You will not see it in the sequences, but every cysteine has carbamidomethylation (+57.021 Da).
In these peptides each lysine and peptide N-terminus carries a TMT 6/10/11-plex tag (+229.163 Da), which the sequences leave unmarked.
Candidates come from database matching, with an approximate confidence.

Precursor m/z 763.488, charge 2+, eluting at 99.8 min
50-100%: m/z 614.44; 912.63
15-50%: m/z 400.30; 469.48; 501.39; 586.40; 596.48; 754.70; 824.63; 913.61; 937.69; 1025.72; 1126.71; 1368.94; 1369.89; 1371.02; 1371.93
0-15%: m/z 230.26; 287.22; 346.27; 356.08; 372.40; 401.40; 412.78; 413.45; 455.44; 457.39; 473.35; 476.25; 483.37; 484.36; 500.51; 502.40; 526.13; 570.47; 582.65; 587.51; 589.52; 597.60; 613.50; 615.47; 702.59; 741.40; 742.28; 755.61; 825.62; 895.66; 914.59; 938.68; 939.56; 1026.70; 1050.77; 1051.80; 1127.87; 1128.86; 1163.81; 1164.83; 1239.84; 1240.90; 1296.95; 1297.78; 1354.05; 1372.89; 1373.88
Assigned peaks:
y4+: 476.25
y5+ +L: 589.52
y6+ +L: 702.59
y8+ +PI: 912.63
y9+ +I: 1025.72
y10+ +T: 1126.71
y11+ +L: 1239.84
b1+ +G: 287.22
b2+ +L: 400.30
b3+ +T: 501.39
b4+ +I: 614.44
b6+ +PI: 824.63
b7+ +L: 937.69
b8+ +L: 1050.77
b9+ +L: 1163.81
y3-NH3+: 346.27
y8-NH3+: 895.66
b3-H2O+: 483.37
b4-H2O+: 596.48
a2+: 372.40
a3+: 473.35
a4+: 586.40
prec-H2O++: 754.70
b2+ M+1: 401.40
b3+ M+1: 502.40
b4-H2O+ M+1: 597.60
b4+ M+1: 615.47
b6+ M+1: 825.62
y8+ M+1: 913.61
b7+ M+1: 938.68
y9+ M+1: 1026.70
b8+ M+1: 1051.80
y10+ M+1: 1127.87
b9+ M+1: 1164.83
y11+ M+1: 1240.90
Putative peptide: GLTIPILLLMGR
P(correct): 0.99
Competing matches: none close
Mods: only the fixed ones | Monoisotopic mass: 1524.9628 Da | Explained intensity: 70% | Backbone bonds with an ion: 8 of 11 | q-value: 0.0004 | From protein: Response regulator NblR (nblR, O68523) | Protein positions: 76-87 | Organism: Synechococcus elongatus | Observed mass: 1524.961 Da

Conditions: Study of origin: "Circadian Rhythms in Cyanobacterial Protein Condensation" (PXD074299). Origin (species): Synechococcus elongatus PCC 7942 = FACHB-805. Recorded for this sample: strain: PCC 7942; time: dusk; extract: soluble supernatant fraction. Protein cleavage by trypsin. Fragmentation: CID; instrument: Orbitrap Fusion Lumos. Low-resolution MS/MS; allow 0.5 m/z on fragment masses.